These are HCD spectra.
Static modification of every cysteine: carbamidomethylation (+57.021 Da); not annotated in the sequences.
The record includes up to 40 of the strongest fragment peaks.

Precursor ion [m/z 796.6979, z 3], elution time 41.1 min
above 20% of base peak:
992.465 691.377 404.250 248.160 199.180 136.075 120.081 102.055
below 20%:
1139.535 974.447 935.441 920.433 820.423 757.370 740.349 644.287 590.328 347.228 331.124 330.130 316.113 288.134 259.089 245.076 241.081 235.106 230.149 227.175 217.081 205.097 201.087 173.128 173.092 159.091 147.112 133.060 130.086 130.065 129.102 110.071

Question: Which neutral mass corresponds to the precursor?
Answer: Taking the proton mass 1.00728 off the m/z and then multiplying by 3 gives 2387.072 Da.

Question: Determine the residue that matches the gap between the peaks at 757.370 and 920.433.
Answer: The match is tyrosine (Y): gap 163.063, residue mass 163.063.

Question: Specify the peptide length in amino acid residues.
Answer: 21 residues in total.

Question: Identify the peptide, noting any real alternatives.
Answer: LITNDEAYAEEFGN(deam)ETWGVTK
Certainty: 99%

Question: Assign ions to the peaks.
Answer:
147.112 → y1
248.160 → y2
347.228 → y3
404.250 → y4
590.328 → y5
691.377 → y6
820.423 → y7
935.441 → y8
992.465 → y9
1139.535 → y10
227.175 → b2
757.370 → b7
920.433 → b8
129.102 → y1-18
130.086 → y1-17
230.149 → y2-18
740.349 → b7-17
974.447 → b9-17
199.180 → a2
173.092 → int(EA-28)
201.087 → int(EA)
205.097 → int(FG)
217.081 → int(DE-28)
235.106 → int(AY)
245.076 → int(DE)
288.134 → int(TW)
316.113 → int(DEA)
330.130 → int(AEE)
331.124 → int(TND)
102.055 → Imm-E
120.081 → Imm-F
136.075 → Imm-Y
159.091 → Imm-W

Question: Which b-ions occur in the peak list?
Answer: b2, b7 and b8.